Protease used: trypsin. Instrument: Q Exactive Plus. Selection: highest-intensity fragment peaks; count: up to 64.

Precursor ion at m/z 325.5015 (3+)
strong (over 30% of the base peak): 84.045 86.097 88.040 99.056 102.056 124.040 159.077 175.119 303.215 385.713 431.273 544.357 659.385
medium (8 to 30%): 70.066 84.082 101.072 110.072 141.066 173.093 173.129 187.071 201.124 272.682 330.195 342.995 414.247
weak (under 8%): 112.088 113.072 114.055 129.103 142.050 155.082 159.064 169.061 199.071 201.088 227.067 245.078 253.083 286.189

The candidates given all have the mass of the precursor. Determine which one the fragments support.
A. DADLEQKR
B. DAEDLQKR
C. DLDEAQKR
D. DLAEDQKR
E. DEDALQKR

B

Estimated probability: 99%
Interpreted peaks: 84.045 = immonium E-H2O, 84.082 = immonium K-NH3, 86.097 = immonium L/I, 88.040 = a1, 101.072 = immonium Q, 102.056 = immonium E, 112.088 = immonium R-NH3, 159.077 = a2, 169.061 = b2-H2O, 173.093 = AE-CO internal, 175.119 = y1, 187.071 = b2, 201.088 = AE internal, 227.067 = ED-H2O internal, 245.078 = ED internal, 272.682 = y4(2+), 286.189 = y2-NH3, 303.215 = y2, 330.195 = y5(2+), 385.713 = y6-H2O(2+), 414.247 = y3-NH3, 431.273 = y3, 544.357 = y4, 659.385 = y5